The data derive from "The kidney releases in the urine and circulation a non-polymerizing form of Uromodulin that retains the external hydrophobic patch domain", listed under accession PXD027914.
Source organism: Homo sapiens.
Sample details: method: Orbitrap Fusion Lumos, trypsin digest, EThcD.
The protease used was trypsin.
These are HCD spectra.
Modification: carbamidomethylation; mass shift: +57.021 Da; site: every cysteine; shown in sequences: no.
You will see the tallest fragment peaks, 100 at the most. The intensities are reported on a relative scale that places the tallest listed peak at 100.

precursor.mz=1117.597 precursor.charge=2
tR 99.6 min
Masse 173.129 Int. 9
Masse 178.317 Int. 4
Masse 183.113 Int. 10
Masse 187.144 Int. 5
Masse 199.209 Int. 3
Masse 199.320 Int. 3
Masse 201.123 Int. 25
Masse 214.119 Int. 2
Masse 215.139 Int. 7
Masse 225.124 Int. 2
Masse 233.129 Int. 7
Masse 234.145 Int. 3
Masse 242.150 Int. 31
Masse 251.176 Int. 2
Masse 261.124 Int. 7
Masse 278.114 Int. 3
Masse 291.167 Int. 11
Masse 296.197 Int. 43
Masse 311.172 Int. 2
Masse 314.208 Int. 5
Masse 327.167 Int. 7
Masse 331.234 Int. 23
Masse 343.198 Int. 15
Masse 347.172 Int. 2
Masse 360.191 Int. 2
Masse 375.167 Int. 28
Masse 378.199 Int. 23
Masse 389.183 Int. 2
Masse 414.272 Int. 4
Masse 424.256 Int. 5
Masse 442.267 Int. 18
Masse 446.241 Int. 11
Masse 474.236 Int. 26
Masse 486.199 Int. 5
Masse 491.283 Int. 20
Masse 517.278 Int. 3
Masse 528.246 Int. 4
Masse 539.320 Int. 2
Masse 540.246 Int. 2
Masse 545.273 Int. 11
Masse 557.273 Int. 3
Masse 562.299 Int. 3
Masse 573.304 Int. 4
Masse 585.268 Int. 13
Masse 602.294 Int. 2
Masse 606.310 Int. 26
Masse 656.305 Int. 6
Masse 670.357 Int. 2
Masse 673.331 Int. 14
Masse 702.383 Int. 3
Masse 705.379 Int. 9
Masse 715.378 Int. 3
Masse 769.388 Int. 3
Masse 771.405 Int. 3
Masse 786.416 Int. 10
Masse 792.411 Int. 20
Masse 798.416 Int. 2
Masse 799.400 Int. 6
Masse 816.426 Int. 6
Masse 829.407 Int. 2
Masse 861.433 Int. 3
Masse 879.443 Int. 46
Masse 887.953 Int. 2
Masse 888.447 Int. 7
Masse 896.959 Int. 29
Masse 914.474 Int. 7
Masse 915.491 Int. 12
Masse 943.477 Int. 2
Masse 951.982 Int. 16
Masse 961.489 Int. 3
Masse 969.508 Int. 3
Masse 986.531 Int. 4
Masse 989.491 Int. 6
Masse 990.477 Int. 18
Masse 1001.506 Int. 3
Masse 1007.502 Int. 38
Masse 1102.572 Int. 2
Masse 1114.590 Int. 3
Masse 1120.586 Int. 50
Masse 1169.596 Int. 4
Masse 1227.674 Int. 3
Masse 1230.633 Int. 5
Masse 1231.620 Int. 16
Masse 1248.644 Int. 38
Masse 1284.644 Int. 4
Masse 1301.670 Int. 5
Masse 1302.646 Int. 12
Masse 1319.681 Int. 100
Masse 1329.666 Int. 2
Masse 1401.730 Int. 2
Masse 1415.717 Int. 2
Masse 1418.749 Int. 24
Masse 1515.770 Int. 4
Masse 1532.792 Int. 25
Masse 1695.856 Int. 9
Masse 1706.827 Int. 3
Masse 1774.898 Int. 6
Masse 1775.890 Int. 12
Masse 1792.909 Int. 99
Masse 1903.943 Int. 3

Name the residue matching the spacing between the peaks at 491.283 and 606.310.
The residue matching the gap of 115.027 is aspartate (D), residue mass 115.027.

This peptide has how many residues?
Length: 21 residues.

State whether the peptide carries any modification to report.
None to report.

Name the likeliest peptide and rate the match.
VTLQPYNVAQLQSSVDLSGSK, probability 90%

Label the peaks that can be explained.
173.129 is a2 | 183.113 is b2-H2O | 187.144 is int(TL-CO) | 201.123 is b2 | 214.119 is int(NV) | 215.139 is int(TL) | 233.129 is int(PY-CO) | 234.145 is y2 | 242.150 is int(LQ) | 261.124 is int(PY) | 278.114 is int(YN) | 291.167 is y3 | 296.197 is b3-H2O | 314.208 is b3 | 343.198 is int(TLQ) | 360.191 is y4-H2O | 375.167 is int(PYN) | 378.199 is y4 | 389.183 is int(QPY) | 414.272 is a4 | 424.256 is b4-H2O | 442.267 is b4 | 474.236 is int(PYNV) | 491.283 is y5 | 539.320 is b5 | 545.273 is int(PYNVA) | 606.310 is y6 | 673.331 is int(PYNVAQ) | 702.383 is b6 | 705.379 is y7 | 792.411 is y8 | 798.416 is b7-H2O | 799.400 is b7-NH3 | 816.426 is b7 | 861.433 is y9-H2O | 879.443 is y9 | 887.953 is y17-H2O++ | 888.447 is y17-NH3++ | 896.959 is y17++ | 915.491 is b8 | 951.982 is y18-H2O++ | 969.508 is b9-NH3 | 986.531 is b9 | 989.491 is y10-H2O | 990.477 is y10-NH3 | 1007.502 is y10 | 1102.572 is y11-H2O | 1114.590 is b10 | 1120.586 is y11 | 1227.674 is b11 | 1230.633 is y12-H2O | 1231.620 is y12-NH3 | 1248.644 is y12 | 1301.670 is y13-H2O | 1302.646 is y13-NH3 | 1319.681 is y13 | 1401.730 is y14-NH3 | 1418.749 is y14 | 1515.770 is y15-NH3 | 1532.792 is y15 | 1695.856 is y16 | 1774.898 is y17-H2O | 1775.890 is y17-NH3 | 1792.909 is y17 | 1903.943 is y18-NH3

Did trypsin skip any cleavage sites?
None were missed.

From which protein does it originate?
IgGFc-binding protein (FCGBP, Q9Y6R7), residues 193 to 213.

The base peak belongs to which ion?
Peak m/z 1319.681 -> y13: the last 13 residues (AQLQSSVDLSGSK), charge 1+.